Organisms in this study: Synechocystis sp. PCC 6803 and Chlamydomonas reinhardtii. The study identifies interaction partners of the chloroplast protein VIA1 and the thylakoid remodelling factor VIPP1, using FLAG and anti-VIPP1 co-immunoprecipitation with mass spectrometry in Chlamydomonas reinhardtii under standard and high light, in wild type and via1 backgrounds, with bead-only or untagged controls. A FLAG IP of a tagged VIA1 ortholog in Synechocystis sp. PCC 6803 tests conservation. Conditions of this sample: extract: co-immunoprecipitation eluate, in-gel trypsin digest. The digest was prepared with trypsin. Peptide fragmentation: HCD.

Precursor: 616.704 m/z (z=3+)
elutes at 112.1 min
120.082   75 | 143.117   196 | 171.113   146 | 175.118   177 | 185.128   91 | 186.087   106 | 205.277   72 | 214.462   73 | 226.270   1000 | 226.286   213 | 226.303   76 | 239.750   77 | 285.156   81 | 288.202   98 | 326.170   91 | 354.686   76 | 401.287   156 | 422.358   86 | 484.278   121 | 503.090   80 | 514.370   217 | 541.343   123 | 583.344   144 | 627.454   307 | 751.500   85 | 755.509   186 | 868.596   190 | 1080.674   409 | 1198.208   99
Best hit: AVLAEVGQPDLQLLLLR
Match confidence: 99%
Molecular formula: C84H146N22O24
Calculated monoisotopic mass: 1847.0880 Da
Intensity explained: 56%
Backbone bonds with an ion: 11 of 16
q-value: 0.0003
Protein: Uncharacterized protein (CHLRE_03g165950v5, A8IFD3)
Residues: 379-395
Organism: Chlamydomonas reinhardtii
Measured neutral mass: 1847.090 Da
Peak identities:
mz,ion
143.117,a2
171.113,b2
175.118,y1
185.128,LA internal
186.087,GQ internal
285.156,VGQ internal
288.202,y2
326.170,PDL internal
401.287,y3
484.278,b5
514.370,y4
583.344,b6
627.454,y5
755.509,y6
868.596,y7
1080.674,y9